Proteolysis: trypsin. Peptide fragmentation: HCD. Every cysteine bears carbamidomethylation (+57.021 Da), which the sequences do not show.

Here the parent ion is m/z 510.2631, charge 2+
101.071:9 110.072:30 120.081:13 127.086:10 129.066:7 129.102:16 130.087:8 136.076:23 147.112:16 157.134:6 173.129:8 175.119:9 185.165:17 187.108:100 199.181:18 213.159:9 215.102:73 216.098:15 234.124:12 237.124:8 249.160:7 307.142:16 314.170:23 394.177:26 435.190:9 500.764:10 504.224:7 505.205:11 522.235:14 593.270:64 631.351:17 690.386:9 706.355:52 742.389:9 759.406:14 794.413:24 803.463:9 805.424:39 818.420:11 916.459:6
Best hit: DVVLAQSCK, 0.99
Modified residues: only the fixed ones
Monoisotopic mass: 1018.5117 Da
Share of listed intensity explained: 66%
Ions assigned: {"147.112": "y(1)", "307.142": "y(2)", "394.177": "y(3)", "522.235": "y(4)", "593.270": "y(5)", "706.355": "y(6)", "805.424": "y(7)", "215.102": "b(2)", "314.170": "b(3)", "129.102": "y(1)-18", "130.087": "y(1)-17", "504.224": "y(4)-18", "505.205": "y(4)-17", "187.108": "a(2)", "185.165": "internal VL-28", "213.159": "internal VL", "216.098": "internal QS", "101.071": "Imm-Q"}